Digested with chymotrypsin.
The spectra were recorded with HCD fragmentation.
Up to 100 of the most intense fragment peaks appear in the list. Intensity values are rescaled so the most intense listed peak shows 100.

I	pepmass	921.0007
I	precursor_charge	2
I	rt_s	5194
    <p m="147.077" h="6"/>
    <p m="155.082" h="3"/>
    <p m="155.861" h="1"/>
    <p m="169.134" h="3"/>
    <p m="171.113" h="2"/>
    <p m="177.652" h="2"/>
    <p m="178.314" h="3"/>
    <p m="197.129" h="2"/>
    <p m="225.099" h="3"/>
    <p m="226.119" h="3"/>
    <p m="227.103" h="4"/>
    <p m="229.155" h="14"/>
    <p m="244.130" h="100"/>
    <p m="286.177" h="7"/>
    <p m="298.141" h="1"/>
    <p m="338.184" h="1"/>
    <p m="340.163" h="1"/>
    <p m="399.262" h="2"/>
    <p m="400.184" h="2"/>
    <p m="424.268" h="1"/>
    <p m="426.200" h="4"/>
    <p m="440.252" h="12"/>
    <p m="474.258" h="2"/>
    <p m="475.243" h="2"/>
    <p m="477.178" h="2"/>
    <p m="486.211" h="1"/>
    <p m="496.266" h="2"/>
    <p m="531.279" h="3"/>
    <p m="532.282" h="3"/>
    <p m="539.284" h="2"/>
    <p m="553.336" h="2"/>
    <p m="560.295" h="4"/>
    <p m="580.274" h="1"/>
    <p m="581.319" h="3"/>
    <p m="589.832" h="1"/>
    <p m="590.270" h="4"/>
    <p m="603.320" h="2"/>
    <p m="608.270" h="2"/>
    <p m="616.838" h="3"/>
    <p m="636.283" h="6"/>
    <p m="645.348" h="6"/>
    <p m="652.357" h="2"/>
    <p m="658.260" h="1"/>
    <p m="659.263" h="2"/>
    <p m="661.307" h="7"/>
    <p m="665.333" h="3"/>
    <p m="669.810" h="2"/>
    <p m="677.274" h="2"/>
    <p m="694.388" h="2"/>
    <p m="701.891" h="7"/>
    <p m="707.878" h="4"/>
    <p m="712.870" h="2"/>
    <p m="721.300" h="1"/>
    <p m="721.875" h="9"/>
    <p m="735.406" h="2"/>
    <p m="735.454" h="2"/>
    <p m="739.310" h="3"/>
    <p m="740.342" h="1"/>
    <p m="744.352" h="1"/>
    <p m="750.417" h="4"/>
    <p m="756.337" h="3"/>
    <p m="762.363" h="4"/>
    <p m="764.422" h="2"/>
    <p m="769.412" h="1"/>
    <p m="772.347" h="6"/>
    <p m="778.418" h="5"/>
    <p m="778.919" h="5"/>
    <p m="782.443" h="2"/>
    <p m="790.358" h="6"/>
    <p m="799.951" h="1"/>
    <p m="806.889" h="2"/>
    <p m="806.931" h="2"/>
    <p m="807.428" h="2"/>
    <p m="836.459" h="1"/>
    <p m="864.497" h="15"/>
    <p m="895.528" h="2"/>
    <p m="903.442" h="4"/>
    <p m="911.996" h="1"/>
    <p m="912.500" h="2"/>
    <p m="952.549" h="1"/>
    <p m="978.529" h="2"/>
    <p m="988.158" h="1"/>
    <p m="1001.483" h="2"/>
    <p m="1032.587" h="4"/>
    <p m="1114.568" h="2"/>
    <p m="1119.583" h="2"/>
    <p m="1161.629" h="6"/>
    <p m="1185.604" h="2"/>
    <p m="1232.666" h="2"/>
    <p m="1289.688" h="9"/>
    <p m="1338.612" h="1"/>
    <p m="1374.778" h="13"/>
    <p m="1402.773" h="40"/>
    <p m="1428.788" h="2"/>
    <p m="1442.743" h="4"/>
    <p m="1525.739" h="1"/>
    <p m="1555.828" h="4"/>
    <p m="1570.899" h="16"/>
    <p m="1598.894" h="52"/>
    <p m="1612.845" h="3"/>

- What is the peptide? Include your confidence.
  HSHIDAPKDIASGLIGPL
Assignment confidence: confident

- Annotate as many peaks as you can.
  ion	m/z
y16-18	1598.89
y2	229.16
b14(2+)	721.88
b6	661.31
y3	286.18
b15(2+) 13C	778.92
b15(2+)	778.42
b14	1442.74
b15	1555.83
b5	590.27
b13(2+)	665.33
b16	1612.85
b2	225.10
b14-18(2+)	712.87
b11	1185.60
b16(2+) 13C	807.43
precursor-18(2+) 13C	912.50
y4	399.26
b10	1114.57
b16(2+)	806.93
b4	475.24
b9	1001.48
precursor-18(2+)	912.00
b15-18(2+)	769.41
internal SHI	338.18
y16-18(2+)	799.95

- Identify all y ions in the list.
  y2, y3 and y4.

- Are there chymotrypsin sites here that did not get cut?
  1, after L14.

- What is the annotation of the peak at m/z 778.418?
  m/z 778.418, ion b15(2+), the first 15 residues (HSHIDAPKDIASGLI), charge 2+.

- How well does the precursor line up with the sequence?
  Calc. m/z 920.9994, error +1.4 ppm.